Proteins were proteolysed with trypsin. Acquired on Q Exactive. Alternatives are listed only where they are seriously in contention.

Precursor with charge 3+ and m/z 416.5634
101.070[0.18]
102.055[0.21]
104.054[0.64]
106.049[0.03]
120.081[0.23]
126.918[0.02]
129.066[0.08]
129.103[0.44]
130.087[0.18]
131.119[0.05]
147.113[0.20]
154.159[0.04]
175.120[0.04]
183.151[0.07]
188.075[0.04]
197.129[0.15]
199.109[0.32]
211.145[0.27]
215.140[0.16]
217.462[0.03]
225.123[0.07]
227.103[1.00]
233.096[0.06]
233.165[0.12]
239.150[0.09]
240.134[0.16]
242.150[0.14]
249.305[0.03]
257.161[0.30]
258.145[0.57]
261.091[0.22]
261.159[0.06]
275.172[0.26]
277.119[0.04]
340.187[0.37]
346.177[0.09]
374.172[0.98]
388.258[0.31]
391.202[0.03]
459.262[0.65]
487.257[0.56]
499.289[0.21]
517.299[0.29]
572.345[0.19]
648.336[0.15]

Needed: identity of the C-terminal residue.
Lysine, written K.

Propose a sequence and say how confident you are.
* IPEFIMEIQK [0.99]

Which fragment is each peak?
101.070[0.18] imm. Q
102.055[0.21] imm. E
104.054[0.64] imm. M
106.049[0.03] n/a
120.081[0.23] imm. F
126.918[0.02] n/a
129.066[0.08] n/a
129.103[0.44] y1-H2O
130.087[0.18] y1-NH3
131.119[0.05] n/a
147.113[0.20] y1
154.159[0.04] n/a
175.120[0.04] n/a
183.151[0.07] a2
188.075[0.04] n/a
197.129[0.15] n/a
199.109[0.32] int(PE-CO)
211.145[0.27] b2
215.140[0.16] n/a
217.462[0.03] n/a
225.123[0.07] n/a
227.103[1.00] int(PE)
233.096[0.06] int(ME-CO)
233.165[0.12] int(FI-CO)
239.150[0.09] n/a
240.134[0.16] n/a
242.150[0.14] int(IQ)
249.305[0.03] n/a
257.161[0.30] y2-H2O
258.145[0.57] y2-NH3
261.091[0.22] int(ME)
261.159[0.06] int(FI)
275.172[0.26] y2
277.119[0.04] int(EF)
340.187[0.37] b3
346.177[0.09] n/a
374.172[0.98] int(PEF)
388.258[0.31] y3
391.202[0.03] n/a
459.262[0.65] a4
487.257[0.56] b4
499.289[0.21] y4-H2O
517.299[0.29] y4
572.345[0.19] n/a
648.336[0.15] y5

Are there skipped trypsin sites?
Zero.

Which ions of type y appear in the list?
y1, y2, y3, y4 and y5.